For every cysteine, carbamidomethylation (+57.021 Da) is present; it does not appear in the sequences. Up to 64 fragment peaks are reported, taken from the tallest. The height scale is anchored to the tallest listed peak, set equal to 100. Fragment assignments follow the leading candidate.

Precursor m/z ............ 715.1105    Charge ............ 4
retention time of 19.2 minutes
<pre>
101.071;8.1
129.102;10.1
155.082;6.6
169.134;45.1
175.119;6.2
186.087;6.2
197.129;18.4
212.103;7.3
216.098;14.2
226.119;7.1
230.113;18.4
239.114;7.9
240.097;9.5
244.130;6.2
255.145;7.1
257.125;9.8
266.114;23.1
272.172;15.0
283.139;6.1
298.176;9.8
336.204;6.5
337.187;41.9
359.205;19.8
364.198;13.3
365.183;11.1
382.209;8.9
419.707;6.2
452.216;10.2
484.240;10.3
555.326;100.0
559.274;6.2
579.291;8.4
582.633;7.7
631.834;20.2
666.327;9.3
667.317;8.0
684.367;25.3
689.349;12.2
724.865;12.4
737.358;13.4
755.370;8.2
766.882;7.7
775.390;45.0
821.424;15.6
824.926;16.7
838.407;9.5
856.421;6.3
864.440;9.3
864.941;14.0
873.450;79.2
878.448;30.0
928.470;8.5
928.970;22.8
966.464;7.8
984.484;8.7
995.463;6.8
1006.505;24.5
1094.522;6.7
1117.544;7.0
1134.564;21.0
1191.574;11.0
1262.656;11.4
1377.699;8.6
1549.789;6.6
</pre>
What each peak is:
y1 +R	175.12
y2 +P	272.17
y3 +S	359.21
y5 +PV	555.33
y6 +E	684.37
y7 +H	821.42
y8 +G	878.45
y9 +Q	1006.51
y10 +Q	1134.56
y11 +K	1262.66
y11²⁺	631.83
y12 +D	1377.70
y12²⁺	689.35
y13²⁺ +A	724.87
y14 +T	1549.79
y14²⁺	775.39
y15²⁺ +V	824.93
y16²⁺ +P	873.45
y16³⁺	582.63
b2 +QG	186.09
b3 +P	283.14
b4 +V	382.21
b8	755.37
b9 +T	856.42
b10 +Q	984.48
y10-NH3	1117.54
y10-NH3²⁺	559.27
y14-NH3²⁺	766.88
y16-H2O²⁺	864.44
y16-NH3²⁺	864.94
y17-H2O²⁺	928.47
y17-NH3²⁺	928.97
b3-NH3	266.11
b4-H2O	364.20
b4-NH3	365.18
b5-NH3	452.22
b6-H2O	579.29
b7-H2O	666.33
b8-H2O	737.36
b9-H2O	838.41
b10-H2O	966.46
b11-H2O	1094.52
b12-H2O	1191.57
a1	101.07
a3	255.15
internal-GP	155.08
internal-PV-CO	169.13
internal-PV	197.13
internal-TQ-H2O	212.10
internal-SQ	216.10
internal-QP	226.12
internal-TQ	230.11
internal-DK	244.13
internal-QQ	257.13
internal-PVT	298.18
internal-PVTAD	484.24
Interpretation: QGPVSQSATQQPVTADKQQGHEPVSPR
Confidence: confident
Alternative assignments: none in contention
Molecular formula: C119H193N39O43
Theoretical neutral mass: 2856.4114 Da
Share of listed intensity explained: 90%
Cleavages seen: 21 of 26
Stretches of unproven order: Q1-G2, S5-A8, P23-V24

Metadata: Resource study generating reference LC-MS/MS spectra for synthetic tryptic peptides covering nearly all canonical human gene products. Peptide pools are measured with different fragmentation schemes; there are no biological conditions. Experimental condition: run type: standard. MS/MS fragmentation: HCD. No biological sample was used; the peptides were synthesised.